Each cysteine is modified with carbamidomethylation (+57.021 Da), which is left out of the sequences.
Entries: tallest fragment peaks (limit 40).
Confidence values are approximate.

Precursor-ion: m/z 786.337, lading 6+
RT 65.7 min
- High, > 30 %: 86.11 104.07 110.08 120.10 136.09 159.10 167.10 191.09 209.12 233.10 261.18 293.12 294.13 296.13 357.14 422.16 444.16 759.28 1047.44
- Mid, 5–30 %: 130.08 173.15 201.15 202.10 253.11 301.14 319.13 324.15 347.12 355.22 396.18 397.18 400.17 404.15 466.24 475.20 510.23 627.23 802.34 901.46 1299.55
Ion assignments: 86.11 imm. L/I, 110.08 imm. H, 120.10 imm. F, 130.08 y1-NH3, 136.09 imm. Y, 627.23 y5, 759.28 b12^2, 1047.44 y19^2, 1299.55 y11
Peptide: CVFNQNIRQDIKNYYSQQCCTM(ox)CGASGNSENTQIEVDHK - 60%
Measured neutral mass: 4711.978 Da

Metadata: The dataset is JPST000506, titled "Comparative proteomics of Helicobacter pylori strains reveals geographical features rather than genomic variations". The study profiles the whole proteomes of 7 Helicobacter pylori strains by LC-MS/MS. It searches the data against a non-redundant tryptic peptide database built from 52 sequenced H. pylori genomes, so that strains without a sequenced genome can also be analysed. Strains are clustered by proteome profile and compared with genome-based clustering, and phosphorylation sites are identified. Sample conditions: organism: Helicobacter pylori. Enzyme used for proteolysis: trypsin. Fragment masses are of low resolution, good to about 0.5 m/z.